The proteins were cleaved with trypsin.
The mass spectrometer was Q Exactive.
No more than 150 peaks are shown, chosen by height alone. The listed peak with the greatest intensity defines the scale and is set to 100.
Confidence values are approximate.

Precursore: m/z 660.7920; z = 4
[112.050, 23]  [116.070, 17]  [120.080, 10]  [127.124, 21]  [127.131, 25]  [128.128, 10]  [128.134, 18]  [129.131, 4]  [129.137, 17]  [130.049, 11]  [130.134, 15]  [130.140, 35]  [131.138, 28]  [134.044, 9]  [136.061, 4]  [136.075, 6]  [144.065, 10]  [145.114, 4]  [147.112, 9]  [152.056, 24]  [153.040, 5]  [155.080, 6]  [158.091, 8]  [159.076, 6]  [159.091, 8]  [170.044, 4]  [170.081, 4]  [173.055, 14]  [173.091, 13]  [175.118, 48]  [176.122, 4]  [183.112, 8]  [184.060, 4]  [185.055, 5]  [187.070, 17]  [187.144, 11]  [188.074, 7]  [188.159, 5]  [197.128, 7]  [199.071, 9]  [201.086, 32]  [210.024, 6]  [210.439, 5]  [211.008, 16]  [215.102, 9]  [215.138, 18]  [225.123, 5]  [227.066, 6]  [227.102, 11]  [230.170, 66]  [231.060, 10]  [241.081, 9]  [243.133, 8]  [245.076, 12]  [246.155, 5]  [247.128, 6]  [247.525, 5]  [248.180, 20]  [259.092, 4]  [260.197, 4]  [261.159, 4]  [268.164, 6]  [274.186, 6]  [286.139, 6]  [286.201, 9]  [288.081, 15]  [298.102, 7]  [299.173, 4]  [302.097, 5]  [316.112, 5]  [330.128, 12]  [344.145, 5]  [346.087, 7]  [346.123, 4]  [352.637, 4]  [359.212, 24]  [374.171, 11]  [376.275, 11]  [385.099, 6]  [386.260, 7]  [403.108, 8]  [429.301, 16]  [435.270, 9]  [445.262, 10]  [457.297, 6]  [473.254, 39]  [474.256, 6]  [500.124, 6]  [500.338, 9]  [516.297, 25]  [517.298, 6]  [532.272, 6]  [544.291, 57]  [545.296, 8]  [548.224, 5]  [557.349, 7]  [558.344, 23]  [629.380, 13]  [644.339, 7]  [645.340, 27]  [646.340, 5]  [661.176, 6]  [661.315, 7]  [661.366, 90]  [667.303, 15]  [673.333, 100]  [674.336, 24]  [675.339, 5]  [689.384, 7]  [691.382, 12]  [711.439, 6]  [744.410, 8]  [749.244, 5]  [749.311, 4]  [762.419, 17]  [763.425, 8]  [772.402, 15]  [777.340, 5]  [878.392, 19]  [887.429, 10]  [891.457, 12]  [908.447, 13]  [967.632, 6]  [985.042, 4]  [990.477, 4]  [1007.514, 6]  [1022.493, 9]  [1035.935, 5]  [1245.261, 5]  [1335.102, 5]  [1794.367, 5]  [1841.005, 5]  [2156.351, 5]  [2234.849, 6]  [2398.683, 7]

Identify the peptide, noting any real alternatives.
[+229.1629]-ENAEVDGDDDAEEMEAK[+229.1629]AED
Match confidence: 99%

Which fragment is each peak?
  127.12 reporter
  127.13 reporter
  128.13 reporter
  128.13 reporter
  129.13 reporter
  129.14 reporter
  130.13 reporter
  130.14 reporter
  131.14 reporter
  134.04 y(1)+
  230.17 cleaved tag
  245.08 y(2)-H2O+
  288.08 int(DGD)
  302.10 int(DDA)
  316.11 y(3)-H2O+
  330.13 int(AEE)
  344.15 int(EVD)
  346.09 int(DDD)
  359.21 b(1)+
  403.11 int(DGDD)
  445.26 a(2)+
  473.25 b(2)+
  474.26 b(2)+ 13C
  500.34 int(AK[+229.1629]A)
  516.30 a(3)+
  517.30 a(3)+ 13C
  544.29 b(3)+
  545.30 b(3)+ 13C
  558.34 int(EAK[+229.1629])
  629.38 int(EAK[+229.1629]A)
  645.34 a(4)+
  646.34 a(4)+ 13C
  667.30 y(10)-H2O++
  673.33 b(4)+
  674.34 b(4)+ 13C
  675.34 b(4)+ 13C2
  689.38 int(MEAK[+229.1629])
  691.38 y(4)+
  744.41 y(5)-H2O+
  762.42 y(5)+
  763.43 y(5)+ 13C
  772.40 b(5)+
  887.43 b(6)+
  891.46 y(6)+
  1022.49 y(7)+

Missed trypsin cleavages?
Total missed: 1 (after K17).

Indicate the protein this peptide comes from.
Eukaryotic translation initiation factor 2 subunit 1 (EIF2S1, P05198), residues 296 to 315.

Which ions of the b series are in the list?
b1, b2, b3, b4, b5 and b6.

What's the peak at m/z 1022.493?
What appears at m/z 1022.493 is y(7)+, namely the last 7 residues (MEAKAED), charge 1+.